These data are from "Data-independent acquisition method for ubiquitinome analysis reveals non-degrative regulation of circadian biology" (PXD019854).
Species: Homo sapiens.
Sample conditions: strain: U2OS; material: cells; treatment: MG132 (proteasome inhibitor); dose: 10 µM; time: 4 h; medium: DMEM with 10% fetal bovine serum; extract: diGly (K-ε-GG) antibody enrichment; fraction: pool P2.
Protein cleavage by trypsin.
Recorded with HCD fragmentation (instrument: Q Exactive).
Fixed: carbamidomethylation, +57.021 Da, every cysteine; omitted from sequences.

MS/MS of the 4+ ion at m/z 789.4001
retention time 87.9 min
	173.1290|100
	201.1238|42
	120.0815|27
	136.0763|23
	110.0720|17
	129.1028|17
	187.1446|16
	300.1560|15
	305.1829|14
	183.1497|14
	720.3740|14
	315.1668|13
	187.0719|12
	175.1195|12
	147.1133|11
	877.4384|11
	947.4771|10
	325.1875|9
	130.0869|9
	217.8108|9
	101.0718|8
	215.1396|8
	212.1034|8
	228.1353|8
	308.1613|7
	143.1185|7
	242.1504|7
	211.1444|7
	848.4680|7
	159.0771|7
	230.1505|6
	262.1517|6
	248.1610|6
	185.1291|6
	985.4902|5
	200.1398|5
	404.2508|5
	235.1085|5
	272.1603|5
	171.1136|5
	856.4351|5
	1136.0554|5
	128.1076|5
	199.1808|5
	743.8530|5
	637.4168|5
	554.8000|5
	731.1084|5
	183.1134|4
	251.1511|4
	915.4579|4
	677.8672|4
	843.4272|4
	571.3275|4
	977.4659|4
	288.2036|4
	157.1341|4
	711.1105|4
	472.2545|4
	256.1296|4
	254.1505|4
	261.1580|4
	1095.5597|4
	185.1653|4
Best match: SINPLGGFVHYGEVTNDFVM[Oxidation]LKGCVVGTK
Estimated confidence: fairly high
Elemental formula: C141H220N36O42S2
Calculated monoisotopic mass: 3153.5627 Da
Precursor mass error: +2.7 ppm
Intensity explained: 71%
Backbone bonds with an ion: 13 of 28
From protein: Large ribosomal subunit protein uL3 (RPL3, P39023)
Taxon: Homo sapiens
Residues whose order the peaks leave open: S1-I2, P4-L5, G6-Y11, G12-N16, F18-V19, M20-L21, G23-V25
Annotation:
	173.1290|100 = a2
	201.1238|42 = b2
	120.0815|27 = imm F
	136.0763|23 = imm Y
	110.0720|17 = imm H
	129.1028|17 = y1-18
	187.1446|16 = unassigned
	300.1560|15 = unassigned
	305.1829|14 = y3
	183.1497|14 = int PL-28
	720.3740|14 = y7
	315.1668|13 = b3
	187.0719|12 = int GE
	175.1195|12 = unassigned
	147.1133|11 = y1
	877.4384|11 = y24(3+)
	947.4771|10 = y26(3+)
	325.1875|9 = int INP
	130.0869|9 = y1-17
	217.8108|9 = unassigned
	101.0718|8 = unassigned
	215.1396|8 = unassigned
	212.1034|8 = int NP
	228.1353|8 = int IN
	308.1613|7 = unassigned
	143.1185|7 = int LG-28
	242.1504|7 = unassigned
	211.1444|7 = int PL
	848.4680|7 = y8
	159.0771|7 = int GT
	230.1505|6 = y2-18
	262.1517|6 = unassigned
	248.1610|6 = y2
	185.1291|6 = unassigned
	985.4902|5 = y18(2+)
	200.1398|5 = int IN-28
	404.2508|5 = y4
	235.1085|5 = unassigned
	272.1603|5 = unassigned
	171.1136|5 = int LG
	856.4351|5 = unassigned
	1136.0554|5 = unassigned
	128.1076|5 = unassigned
	199.1808|5 = unassigned
	743.8530|5 = unassigned
	637.4168|5 = unassigned
	554.8000|5 = y10(2+)
	731.1084|5 = unassigned
	183.1134|4 = b2-18
	251.1511|4 = unassigned
	915.4579|4 = unassigned
	677.8672|4 = y12(2+)
	843.4272|4 = b16(2+)
	571.3275|4 = int PLGGFV
	977.4659|4 = unassigned
	288.2036|4 = unassigned
	157.1341|4 = unassigned
	711.1105|4 = unassigned
	472.2545|4 = int PLGGF
	256.1296|4 = unassigned
	254.1505|4 = unassigned
	261.1580|4 = unassigned
	1095.5597|4 = unassigned
	185.1653|4 = unassigned